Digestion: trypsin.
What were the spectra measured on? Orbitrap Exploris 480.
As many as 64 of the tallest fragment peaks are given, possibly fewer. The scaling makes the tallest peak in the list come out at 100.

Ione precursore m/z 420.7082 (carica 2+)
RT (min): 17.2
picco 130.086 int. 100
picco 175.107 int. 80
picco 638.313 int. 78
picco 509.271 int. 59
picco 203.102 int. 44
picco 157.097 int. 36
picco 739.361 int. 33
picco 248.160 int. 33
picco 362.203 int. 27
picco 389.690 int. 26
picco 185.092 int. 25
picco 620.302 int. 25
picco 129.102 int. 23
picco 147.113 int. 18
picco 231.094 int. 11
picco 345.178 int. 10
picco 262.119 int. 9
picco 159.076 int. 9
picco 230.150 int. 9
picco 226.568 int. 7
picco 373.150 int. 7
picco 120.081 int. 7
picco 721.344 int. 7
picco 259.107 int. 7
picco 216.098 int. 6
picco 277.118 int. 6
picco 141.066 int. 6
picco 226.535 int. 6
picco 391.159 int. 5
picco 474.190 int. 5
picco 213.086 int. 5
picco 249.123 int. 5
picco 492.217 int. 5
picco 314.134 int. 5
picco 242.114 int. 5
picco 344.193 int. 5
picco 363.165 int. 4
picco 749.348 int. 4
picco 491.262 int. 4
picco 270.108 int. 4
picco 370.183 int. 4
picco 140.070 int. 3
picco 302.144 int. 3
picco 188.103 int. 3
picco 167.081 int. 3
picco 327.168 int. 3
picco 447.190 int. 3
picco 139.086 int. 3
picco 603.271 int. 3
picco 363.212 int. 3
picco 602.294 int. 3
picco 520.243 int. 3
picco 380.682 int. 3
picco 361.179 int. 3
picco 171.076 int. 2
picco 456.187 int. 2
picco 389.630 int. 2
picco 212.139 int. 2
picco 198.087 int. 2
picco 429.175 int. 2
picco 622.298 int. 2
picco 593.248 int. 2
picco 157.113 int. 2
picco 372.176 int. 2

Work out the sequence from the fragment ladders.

Precursor m/z = 420.7082, charge = 2+, neutral mass = 839.402 Da.

Stepping through the y ions from the C-terminus, beginning from water plus a proton (19.018):
y1 147.113: +128.095 = K
y2 248.160: +101.047 = T
y3 362.203: +114.043 = N
y4 509.271: +147.068 = F
y5 638.313: +129.042 = E
y6 739.361: +101.048 = T
Taking the last y ion from MH+ leaves 101.05 = T

With a calculated mass of 839.402 Da, TTEFNTK is the matched peptide.

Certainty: 0.99
Assigned peaks: 147.113: y1+ +K, 248.160: y2+ +T, 362.203: y3+ +N, 509.271: y4+ +F, 638.313: y5+ +E, 739.361: y6+ +T, 370.183: y6++, 203.102: b2+ +TT, 129.102: y1-H2O+, 130.086: y1-NH3+, 230.150: y2-H2O+, 344.193: y3-H2O+, 345.178: y3-NH3+, 491.262: y4-H2O+, 620.302: y5-H2O+, 721.344: y6-H2O+, 361.179: y6-H2O++, 185.092: b2-H2O+, 314.134: b3-H2O+, 175.107: a2+, 188.103: internal NT-CO, 198.087: internal NT-H2O, 216.098: internal NT, 249.123: internal EF-CO, 259.107: internal EF-H2O, 262.119: internal FN, 277.118: internal EF, 363.165: internal FNT, 373.150: internal EFN-H2O, 391.159: internal EFN, 120.081: immonium F